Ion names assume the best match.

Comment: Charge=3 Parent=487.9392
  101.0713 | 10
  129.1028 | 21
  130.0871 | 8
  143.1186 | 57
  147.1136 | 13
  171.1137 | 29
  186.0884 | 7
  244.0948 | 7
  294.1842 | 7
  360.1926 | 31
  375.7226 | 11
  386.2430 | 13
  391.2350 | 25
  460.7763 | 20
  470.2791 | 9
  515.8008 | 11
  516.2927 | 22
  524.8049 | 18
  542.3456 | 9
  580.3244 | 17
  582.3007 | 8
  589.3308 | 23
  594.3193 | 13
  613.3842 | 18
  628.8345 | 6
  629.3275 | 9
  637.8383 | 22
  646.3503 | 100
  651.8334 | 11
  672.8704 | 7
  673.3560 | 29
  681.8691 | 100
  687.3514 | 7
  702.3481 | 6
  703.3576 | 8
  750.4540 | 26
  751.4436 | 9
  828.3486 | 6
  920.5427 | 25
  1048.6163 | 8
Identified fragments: 101.07: Imm-Q | 129.10: y1-H2O | 130.09: y1-NH3 | 143.12: a2 | 147.11: y1 | 171.11: b2 | 186.09: internal-AN | 244.09: internal-NE | 375.72: y7²⁺ | 386.24: y4 | 460.78: y9²⁺ | 516.29: y10-NH3²⁺ | 524.80: y10²⁺ | 542.35: y5 | 580.32: y11-H2O²⁺ | 589.33: y11²⁺ | 613.38: y6 | 637.84: y12-NH3²⁺ | 646.35: y12²⁺ | 672.87: y13-H2O²⁺ | 673.36: y13-NH3²⁺ | 681.87: y13²⁺ | 750.45: y7 | 920.54: y9 | 1048.62: y10
First choice: VANEQGLHARPAAK
Match confidence: 0.99
Other possibilities: n/a
Modifications: none
Molecular formula: C62H104N22O19
Theoretical neutral mass: 1460.7848 Da
Error: +7.5 ppm
Intensity explained: 79%
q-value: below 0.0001
Measured neutral mass: 1460.796 Da

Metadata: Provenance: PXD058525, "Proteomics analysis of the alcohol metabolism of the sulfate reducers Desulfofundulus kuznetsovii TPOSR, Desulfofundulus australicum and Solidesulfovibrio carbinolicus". Conditions of this sample: material: cells; genotype: wild type; treatment: electron donor: methanol; dose: 20 mM; medium: sulfate basal medium with cobalt and vitamin B12; time: mid-exponential phase. Proteins were digested with trypsin. MS instrument: Orbitrap Exploris 480 | fragmentation: HCD.